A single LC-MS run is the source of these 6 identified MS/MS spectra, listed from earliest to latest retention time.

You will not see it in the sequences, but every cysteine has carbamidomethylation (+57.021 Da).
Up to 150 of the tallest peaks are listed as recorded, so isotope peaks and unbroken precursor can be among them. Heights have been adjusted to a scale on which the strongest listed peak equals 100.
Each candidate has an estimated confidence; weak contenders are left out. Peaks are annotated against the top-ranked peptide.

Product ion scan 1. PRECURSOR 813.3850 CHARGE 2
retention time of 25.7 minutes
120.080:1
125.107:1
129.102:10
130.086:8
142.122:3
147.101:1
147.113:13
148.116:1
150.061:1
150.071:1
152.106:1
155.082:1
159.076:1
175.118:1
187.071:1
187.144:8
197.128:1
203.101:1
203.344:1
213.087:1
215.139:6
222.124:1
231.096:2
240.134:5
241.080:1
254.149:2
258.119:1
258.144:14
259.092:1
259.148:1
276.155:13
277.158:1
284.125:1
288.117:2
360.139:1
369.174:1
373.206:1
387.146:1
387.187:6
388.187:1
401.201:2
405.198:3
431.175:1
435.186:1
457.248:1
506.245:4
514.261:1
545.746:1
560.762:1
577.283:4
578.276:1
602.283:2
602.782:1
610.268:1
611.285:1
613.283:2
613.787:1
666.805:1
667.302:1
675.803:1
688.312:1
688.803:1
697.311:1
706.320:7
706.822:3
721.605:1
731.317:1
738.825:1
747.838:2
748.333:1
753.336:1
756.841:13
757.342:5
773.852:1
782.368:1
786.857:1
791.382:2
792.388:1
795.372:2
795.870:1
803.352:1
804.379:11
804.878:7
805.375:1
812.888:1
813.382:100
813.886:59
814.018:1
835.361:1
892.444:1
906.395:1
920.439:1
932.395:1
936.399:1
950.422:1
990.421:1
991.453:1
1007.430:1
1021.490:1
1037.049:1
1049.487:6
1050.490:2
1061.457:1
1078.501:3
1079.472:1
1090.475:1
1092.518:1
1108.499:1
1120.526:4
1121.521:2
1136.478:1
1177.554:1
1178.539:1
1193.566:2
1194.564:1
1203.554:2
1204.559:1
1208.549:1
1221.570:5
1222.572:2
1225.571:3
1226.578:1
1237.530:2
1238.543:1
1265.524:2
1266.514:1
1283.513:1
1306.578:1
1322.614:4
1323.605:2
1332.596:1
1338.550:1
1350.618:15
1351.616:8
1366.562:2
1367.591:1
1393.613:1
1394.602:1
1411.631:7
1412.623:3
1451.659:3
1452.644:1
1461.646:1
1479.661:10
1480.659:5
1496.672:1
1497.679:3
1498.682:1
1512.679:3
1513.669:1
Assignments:
ion	m/z
y1	147.11
y2	276.16
y3	405.20
y4	506.25
y5	577.28
y6	706.32
y7	835.36
y9	1078.50
y10	1225.57
y10^2+	613.28
y12	1411.63
y13	1512.68
y13^2+	756.84
b2	215.14
b4	401.20
b8	920.44
b9	1049.49
b10	1120.53
b10^2+	560.76
b11	1221.57
b11^2+	611.29
b12	1350.62
b12^2+	675.80
b13	1479.66
y1-H2O	129.10
y1-NH3	130.09
y2-H2O	258.14
y3-H2O	387.19
y6-H2O	688.31
y10-NH3	1208.55
y12-H2O	1393.61
y12-NH3	1394.60
y12-H2O^2+	697.31
y13-H2O^2+	747.84
b2-H2O	197.13
b3-H2O	254.15
b11-H2O	1203.55
b11-H2O^2+	602.28
b12-H2O	1332.60
b12-H2O^2+	666.81
b13-H2O	1461.65
a2	187.14
a4	373.21
a9	1021.49
a12	1322.61
a13	1451.66
p-H2O^2+	804.38
p^2+	813.38
int TG	159.08
int GE	187.07
int TE-CO	203.10
int TE-H2O	213.09
int TE	231.10
int EE-H2O	241.08
int EE	259.09
int TGE	288.12
int TEE	360.14
int EEAT	431.18
int TGEF	435.19
immonium F	120.08
y1 iso1	148.12
y2-H2O iso1	259.15
y2 iso1	277.16
y3-H2O iso1	388.19
b11-H2O^2+ iso1	602.78
y10^2+ iso1	613.79
b12-H2O^2+ iso1	667.30
y13^2+ iso1	757.34
p-H2O^2+ iso1	804.88
p-H2O^2+ iso2	805.38
p^2+ iso1	813.89
b9 iso1	1050.49
b10 iso1	1121.52
b11-H2O iso1	1204.56
b11 iso1	1222.57
y10 iso1	1226.58
b12 iso1	1351.62
y12 iso1	1412.62
b13 iso1	1480.66
Putative peptide: ITGEFSREEATEEK
Posterior probability: 99%
Mods: none
Calculated mass: 1624.7580 Da
From protein: Xylose import ATP-binding protein XylG (xylG, Q2RGX2)

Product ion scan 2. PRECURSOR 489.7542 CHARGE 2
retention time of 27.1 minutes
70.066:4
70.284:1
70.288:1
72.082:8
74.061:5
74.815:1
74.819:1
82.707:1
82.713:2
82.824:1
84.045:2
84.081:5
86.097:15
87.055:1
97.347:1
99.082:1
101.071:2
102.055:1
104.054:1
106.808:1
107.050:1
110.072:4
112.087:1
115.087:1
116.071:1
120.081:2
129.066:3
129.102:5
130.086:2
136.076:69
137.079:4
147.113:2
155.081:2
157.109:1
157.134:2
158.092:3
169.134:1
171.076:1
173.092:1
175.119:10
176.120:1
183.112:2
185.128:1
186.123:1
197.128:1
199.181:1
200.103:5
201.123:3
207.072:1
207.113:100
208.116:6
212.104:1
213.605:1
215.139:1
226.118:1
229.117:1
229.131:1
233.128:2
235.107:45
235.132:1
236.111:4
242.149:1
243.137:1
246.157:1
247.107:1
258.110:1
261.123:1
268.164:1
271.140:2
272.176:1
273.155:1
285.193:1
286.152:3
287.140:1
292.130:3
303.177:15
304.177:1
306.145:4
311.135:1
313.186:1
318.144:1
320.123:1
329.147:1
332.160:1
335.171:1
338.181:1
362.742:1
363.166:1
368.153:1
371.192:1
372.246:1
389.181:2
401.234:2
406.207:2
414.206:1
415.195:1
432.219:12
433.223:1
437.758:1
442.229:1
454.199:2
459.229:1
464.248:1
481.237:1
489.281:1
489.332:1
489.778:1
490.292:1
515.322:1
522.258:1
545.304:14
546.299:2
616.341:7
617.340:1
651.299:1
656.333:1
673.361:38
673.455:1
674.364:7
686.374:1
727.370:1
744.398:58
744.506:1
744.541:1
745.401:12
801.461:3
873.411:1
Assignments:
ion	m/z
y1	175.12
y2	246.16
y3	303.18
y4	432.22
y5	545.30
y5^2+	273.16
y6	616.34
y7	673.36
y8	744.40
b2	235.11
b3	306.15
b4	363.17
y1-H2O	157.11
y1-NH3	158.09
y2-NH3	229.13
y3-NH3	286.15
y4-H2O	414.21
y4-NH3	415.20
y7-NH3	656.33
y8-NH3	727.37
a2	207.11
a4	335.17
p-NH3^2+	481.24
int AG-CO	101.07
int AG	129.07
int AL-CO	157.13
int AL	185.13
int AGA	200.10
int GAL	242.15
int EGA	258.11
int YAG	292.13
int AGAL	313.19
int GALE	371.19
immonium E-H2O	84.05
immonium L/I	86.10
immonium E	102.06
immonium R-NH3	112.09
immonium Y	136.08
immonium Y iso1	137.08
y1 iso1	176.12
a2 iso1	208.12
b2 iso1	236.11
y3 iso1	304.18
y4 iso1	433.22
y6 iso1	617.34
y7 iso1	674.36
y8 iso1	745.40
Putative peptide: AYAGALEGAR
Posterior probability: 99%
Mods: none
Calculated mass: 977.4930 Da

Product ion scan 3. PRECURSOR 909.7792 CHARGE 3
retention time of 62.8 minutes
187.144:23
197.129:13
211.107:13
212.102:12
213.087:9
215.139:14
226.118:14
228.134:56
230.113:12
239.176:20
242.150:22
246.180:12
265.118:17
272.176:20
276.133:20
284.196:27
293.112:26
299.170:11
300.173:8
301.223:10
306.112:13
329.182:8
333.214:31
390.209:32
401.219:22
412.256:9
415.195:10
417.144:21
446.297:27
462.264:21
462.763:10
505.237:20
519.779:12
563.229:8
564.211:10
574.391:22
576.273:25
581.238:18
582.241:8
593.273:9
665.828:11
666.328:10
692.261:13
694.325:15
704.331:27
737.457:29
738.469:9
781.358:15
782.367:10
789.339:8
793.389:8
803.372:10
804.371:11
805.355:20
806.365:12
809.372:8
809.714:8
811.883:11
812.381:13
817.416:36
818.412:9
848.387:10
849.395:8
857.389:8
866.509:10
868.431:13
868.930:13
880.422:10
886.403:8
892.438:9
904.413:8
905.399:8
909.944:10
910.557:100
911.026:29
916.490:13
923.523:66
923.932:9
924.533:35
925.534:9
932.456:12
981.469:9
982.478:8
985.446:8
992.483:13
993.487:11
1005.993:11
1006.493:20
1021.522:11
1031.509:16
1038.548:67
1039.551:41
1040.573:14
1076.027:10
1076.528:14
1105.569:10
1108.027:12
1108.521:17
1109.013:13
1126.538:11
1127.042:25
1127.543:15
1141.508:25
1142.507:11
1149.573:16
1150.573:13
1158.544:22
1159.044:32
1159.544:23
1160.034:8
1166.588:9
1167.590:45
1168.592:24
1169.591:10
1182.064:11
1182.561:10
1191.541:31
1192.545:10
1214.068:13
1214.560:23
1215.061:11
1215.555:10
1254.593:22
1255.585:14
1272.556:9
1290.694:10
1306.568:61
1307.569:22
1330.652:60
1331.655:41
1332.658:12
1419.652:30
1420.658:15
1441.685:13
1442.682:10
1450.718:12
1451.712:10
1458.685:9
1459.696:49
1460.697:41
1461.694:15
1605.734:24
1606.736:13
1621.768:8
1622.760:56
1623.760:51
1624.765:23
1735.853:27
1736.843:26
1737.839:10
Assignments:
ion	m/z
y6	781.36
y7	880.42
y8	981.47
y9	1141.51
y10	1254.59
y12	1450.72
b3	242.15
y6 iso1	782.37
y8 iso1	982.48
y9 iso1	1142.51
y12 iso1	1451.71
Putative peptide: LGALQGDKM(+15.99)LSM(+15.99)PVICTVGYEAWR
Posterior probability: 90%
Mods: oxidation on M9 and oxidation on M12
Calculated mass: 2726.3230 Da
From protein: Corrinoid/iron-sulfur protein small subunit (acsD, Q07341)
Likely also present: LAVQTGM(+15.99)FQLYEYENGEYKLSVK [z=3] - y2 246.18, b3 284.20, y3 333.21, b4 412.26, y4 446.30, y5 574.39, y6 737.46, y8 923.52, b9 992.48, b10 1105.57, y13 1621.77

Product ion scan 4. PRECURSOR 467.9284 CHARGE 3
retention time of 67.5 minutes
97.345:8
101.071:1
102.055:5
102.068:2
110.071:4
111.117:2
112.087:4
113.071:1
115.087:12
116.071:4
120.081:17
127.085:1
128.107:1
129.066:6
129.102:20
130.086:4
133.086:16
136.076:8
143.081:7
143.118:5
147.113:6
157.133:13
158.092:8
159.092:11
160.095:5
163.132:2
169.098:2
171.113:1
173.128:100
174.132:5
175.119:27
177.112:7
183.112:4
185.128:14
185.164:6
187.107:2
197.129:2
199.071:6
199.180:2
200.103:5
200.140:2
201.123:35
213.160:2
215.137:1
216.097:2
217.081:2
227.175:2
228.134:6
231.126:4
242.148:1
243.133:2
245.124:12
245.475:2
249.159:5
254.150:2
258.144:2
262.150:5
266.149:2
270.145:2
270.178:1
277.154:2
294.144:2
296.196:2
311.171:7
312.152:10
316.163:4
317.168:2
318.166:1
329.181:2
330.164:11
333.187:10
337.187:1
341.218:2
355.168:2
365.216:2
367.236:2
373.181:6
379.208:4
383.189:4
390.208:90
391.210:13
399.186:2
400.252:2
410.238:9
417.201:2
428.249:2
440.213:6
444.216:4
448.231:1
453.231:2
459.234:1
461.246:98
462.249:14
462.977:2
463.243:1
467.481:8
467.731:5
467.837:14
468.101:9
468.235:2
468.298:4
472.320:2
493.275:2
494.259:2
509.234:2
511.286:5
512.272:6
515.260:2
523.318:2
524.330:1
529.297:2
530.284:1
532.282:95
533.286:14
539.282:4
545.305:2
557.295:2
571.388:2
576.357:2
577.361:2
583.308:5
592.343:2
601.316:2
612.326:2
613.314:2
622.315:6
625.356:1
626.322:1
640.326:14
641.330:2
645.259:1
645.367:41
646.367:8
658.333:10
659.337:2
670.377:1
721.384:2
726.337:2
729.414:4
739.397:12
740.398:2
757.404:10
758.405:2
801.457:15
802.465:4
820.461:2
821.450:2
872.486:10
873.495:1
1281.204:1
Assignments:
ion	m/z
y1	175.12
y2	262.15
y3	333.19
y4	390.21
y5	461.25
y5^2+	231.13
y6	532.28
y7	645.37
y9	801.46
y10	872.49
b2	201.12
b3	330.16
b4	417.20
b5	530.28
b6	601.32
b7	658.33
b8	757.40
y1-NH3	158.09
y2-NH3	245.12
y3-NH3	316.16
y4-NH3	373.18
y5-NH3	444.22
y6-NH3	515.26
b2-H2O	183.11
b3-H2O	312.15
b4-H2O	399.19
b5-H2O	512.27
b6-H2O	583.31
b7-H2O	640.33
b8-H2O	739.40
a2	173.13
a8	729.41
int AG-CO	101.07
int AA-CO	115.09
int AG	129.07
int AA	143.08
int LA-CO	157.13
int LA	185.13
int VL-CO	185.16
int ES-H2O	199.07
int AAG	200.10
int VL	213.16
int LE-CO	215.14
int GAS	216.10
int ES	217.08
int AGV	228.13
int LAG	242.15
int LE	243.13
int GVL	270.18
int SLAG	329.18
int LAGV	341.22
immonium E	102.06
immonium R-NH3	112.09
a2 iso1	174.13
y3-NH3 iso1	317.17
y4 iso1	391.21
y5 iso1	462.25
y6 iso1	533.29
b7-H2O iso1	641.33
y7 iso1	646.37
b7 iso1	659.34
b8-H2O iso1	740.40
b8 iso1	758.41
y9 iso1	802.47
y10 iso1	873.50
Putative peptide: SLESLAGVLAAGASR
Posterior probability: 99%
Mods: none
Calculated mass: 1400.7623 Da

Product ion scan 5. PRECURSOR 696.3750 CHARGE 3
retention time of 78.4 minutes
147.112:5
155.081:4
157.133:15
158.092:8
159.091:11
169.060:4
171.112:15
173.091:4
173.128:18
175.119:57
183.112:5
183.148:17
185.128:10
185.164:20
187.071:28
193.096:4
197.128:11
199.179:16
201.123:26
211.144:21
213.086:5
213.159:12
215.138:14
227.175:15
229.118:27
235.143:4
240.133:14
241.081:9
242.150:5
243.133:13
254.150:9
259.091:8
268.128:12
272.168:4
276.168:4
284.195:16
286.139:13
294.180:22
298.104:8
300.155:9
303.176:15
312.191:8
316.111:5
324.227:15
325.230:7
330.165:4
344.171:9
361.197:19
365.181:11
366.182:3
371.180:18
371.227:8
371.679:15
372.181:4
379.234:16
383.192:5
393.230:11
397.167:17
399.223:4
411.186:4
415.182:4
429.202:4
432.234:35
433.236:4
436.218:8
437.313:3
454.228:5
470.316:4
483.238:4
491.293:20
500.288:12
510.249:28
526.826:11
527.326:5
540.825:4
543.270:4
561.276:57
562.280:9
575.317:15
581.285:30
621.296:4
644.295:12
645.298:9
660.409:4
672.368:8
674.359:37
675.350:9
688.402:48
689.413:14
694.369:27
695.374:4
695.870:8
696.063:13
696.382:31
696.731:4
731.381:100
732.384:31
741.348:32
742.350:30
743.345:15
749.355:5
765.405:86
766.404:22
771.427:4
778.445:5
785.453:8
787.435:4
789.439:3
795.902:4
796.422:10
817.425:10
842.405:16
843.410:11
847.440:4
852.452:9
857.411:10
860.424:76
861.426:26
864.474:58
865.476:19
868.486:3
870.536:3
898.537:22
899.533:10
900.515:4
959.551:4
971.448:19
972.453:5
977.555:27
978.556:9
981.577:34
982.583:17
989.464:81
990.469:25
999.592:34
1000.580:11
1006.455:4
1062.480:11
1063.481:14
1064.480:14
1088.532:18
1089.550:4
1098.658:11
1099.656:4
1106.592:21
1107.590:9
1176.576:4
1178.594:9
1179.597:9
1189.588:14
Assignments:
ion	m/z
y1	175.12
y2	361.20
y3	432.23
y4	561.28
y5	674.36
y6	731.38
y7	860.42
y8	989.46
y9	1088.53
y10	1189.59
b2	171.11
b5	575.32
b6	688.40
b7	785.45
b7^2+	393.23
b8	898.54
b9	999.59
b10	1098.66
y1-NH3	158.09
y2-NH3	344.17
y4-H2O	543.27
y7-H2O	842.41
y8-H2O	971.45
b9-H2O	981.58
b9-H2O^2+	491.29
b10-H2O^2+	540.83
a6	660.41
a8	870.54
int TV-CO	173.13
int TV-H2O	183.11
int LP-CO	183.15
int LT-H2O	197.13
int TV	201.12
int LP	211.14
int LT	215.14
int VE	229.12
int EE-H2O	241.08
int EL	243.13
int EE	259.09
int FK	276.17
int PLT-H2O	294.18
int EEG-H2O	298.10
int PLT	312.19
int EEG	316.11
int LPL	324.23
int TVE	330.17
int KEL	371.23
int VEEG	415.18
immonium W	159.09
int LPL iso1	325.23
y3 iso1	433.24
y4 iso1	562.28
y6 iso1	732.38
y7-H2O iso1	843.41
y7 iso1	861.43
b8 iso1	899.53
y8-H2O iso1	972.45
b9-H2O iso1	982.58
y8 iso1	990.47
b10 iso1	1099.66
Putative peptide: LGFKELPLTVEEGLEAWR
Posterior probability: 99%
Mods: none
Calculated mass: 2086.1099 Da
Likely also present: EGITAPLLILGYTPPEDAGR [z=3] - b2 187.07, b3 300.16, y3 303.18, y6 644.30, y7 741.35, y10 1062.48

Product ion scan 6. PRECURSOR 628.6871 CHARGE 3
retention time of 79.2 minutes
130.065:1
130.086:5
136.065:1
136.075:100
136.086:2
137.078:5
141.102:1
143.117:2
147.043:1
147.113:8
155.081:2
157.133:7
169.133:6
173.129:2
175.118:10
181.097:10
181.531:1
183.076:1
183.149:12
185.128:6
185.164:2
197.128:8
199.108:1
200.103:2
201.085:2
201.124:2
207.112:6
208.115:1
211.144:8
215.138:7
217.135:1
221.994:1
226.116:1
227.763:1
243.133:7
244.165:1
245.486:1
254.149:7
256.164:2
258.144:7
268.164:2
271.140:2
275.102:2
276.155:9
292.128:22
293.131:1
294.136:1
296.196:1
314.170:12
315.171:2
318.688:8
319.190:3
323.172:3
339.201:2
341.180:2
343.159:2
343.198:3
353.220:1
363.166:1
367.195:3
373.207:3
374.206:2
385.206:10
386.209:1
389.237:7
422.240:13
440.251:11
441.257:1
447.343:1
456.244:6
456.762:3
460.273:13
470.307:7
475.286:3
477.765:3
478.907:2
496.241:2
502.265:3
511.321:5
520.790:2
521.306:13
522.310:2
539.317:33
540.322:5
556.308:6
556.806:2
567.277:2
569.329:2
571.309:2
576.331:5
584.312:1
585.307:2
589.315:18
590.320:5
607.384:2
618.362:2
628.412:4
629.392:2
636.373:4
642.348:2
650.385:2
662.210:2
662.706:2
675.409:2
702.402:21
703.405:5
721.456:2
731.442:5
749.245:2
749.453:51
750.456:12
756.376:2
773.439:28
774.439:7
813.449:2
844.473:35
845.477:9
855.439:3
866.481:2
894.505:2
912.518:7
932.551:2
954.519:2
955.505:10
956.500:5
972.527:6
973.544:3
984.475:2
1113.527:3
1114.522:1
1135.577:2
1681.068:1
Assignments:
ion	m/z
y1	147.11
y2	276.16
y3	389.24
y4	460.27
y5	589.32
y6	702.40
y7	773.44
y8	844.47
y9	972.53
b2	197.13
b3	296.20
b4	353.22
b5	440.25
b6	539.32
b7	636.37
b8	749.45
b9	912.52
y1-NH3	130.09
y2-H2O	258.14
y2-NH3^2+	130.07
y5-H2O	571.31
y9-H2O	954.52
y9-NH3	955.51
y9-H2O^2+	477.77
b5-H2O	422.24
b6-H2O	521.31
b7-H2O	618.36
b8-H2O	731.44
b9-H2O	894.51
a2	169.13
a6	511.32
a8	721.46
int AI-CO	157.13
int EA-H2O	183.08
int PI-CO	183.15
int AI	185.13
int QA	200.10
int EA	201.09
int PI	211.14
int IE-CO	215.14
int IE	243.13
int PVG	254.15
int AAI	256.16
int QAA	271.14
int YQ	292.13
int AIE	314.17
int PVGS	341.18
int VGSV	343.20
int YQA	363.17
int PIY	374.21
int AAIE	385.21
int PIYQ	502.27
immonium Y	136.08
immonium Y iso1	137.08
int YQ iso1	293.13
int AIE iso1	315.17
int AAIE iso1	386.21
b5 iso1	441.26
b6-H2O iso1	522.31
b6 iso1	540.32
y5 iso1	590.32
y6 iso1	703.41
b8 iso1	750.46
y7 iso1	774.44
y8 iso1	845.48
Putative peptide: VPVGSVPIYQAAIEAIEK
Posterior probability: 95%
Mods: none
Calculated mass: 1883.0404 Da

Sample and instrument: The analysed material came from Moorella thermoacetica ATCC 39073. The study asks how sporulation temperature affects the structure and protein composition of Moorella thermoacetica spores. Spores were produced at the optimal (55 °C) or low-limit (45 °C) temperature, and total spore protein extracts were compared by label-free shotgun proteomics on three biological replicates per temperature. Recorded for this sample: strain: ATCC 39073; material: spores; treatment: sporulation at 55 °C; medium: meat liver agar; extract: total spore protein extract. Proteolysis: trypsin. For these measurements the instrument was Exactive Plus and fragmentation was done by HCD.